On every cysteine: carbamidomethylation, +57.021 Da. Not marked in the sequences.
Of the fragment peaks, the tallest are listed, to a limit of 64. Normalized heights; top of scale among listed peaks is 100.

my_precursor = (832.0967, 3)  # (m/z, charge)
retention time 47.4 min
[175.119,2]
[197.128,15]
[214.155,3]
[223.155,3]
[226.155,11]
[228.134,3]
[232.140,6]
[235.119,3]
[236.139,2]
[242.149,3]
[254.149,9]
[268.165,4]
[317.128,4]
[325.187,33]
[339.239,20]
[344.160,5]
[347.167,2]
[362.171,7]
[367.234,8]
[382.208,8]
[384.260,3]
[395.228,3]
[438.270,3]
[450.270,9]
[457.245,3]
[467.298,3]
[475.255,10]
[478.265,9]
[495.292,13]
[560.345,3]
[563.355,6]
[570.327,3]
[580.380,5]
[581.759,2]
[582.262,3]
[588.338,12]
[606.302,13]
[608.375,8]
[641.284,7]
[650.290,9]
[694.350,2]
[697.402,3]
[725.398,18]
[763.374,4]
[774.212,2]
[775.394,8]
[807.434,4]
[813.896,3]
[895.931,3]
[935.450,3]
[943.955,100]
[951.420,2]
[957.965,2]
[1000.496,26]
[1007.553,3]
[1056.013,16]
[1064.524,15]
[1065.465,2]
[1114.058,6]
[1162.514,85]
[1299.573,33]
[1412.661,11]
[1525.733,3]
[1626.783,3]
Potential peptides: {"LGPVQLPYTLLHPNSEEGLTCR": 0.99}
Elemental formula: C110H176N30O34S
Calculated monoisotopic mass: 2493.2686 Da
Explained intensity: 89%
Backbone bonds with an ion: 14 of 21
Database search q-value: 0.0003
Residues whose order the peaks leave open: L1-G2, P7-Y8, S15-E17, G18-C21
Annotated peaks:
y1+ 175.119
y5+ 606.302
y8+ 951.420
y9+ 1065.465
y10+ 1162.514
y10++ 581.759
y11+ 1299.573
y11++ 650.290
y12+ 1412.661
y13+ 1525.733
y13++ 763.374
y14+ 1626.783
y14++ 813.896
y16++ 943.955
y17++ 1000.496
y18++ 1064.524
y19++ 1114.058
y20+++ 775.394
b3+ 268.165
b4+ 367.234
b5+ 495.292
b6+ 608.375
y11-H2O++ 641.284
y16-NH3++ 935.450
y18-NH3++ 1056.013
b5-NH3+ 478.265
b15-NH3++ 807.434
a4+ 339.239
a5+ 467.298
a6+ 580.380
int. PV 197.128
int. QL-CO 214.155
int. VQ 228.134
int. HP 235.119
int. QL 242.149
int. GPV 254.149
int. PVQ 325.187
int. PYT-H2O 344.160
int. PYT 362.171
int. GPVQ 382.208
int. PVQL 438.270
int. LPYT 475.255
int. PYTLL 588.338
int. PYTLLH 725.398
y10++ isotope 582.262

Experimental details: Sample: Glycine max. Experimental condition: material: seed (soy ingredient); extract: Tris-HCl urea DTT PVPP buffer, tryptic digest. Cleaved with trypsin. Instrument: Q Exactive; fragmentation: HCD.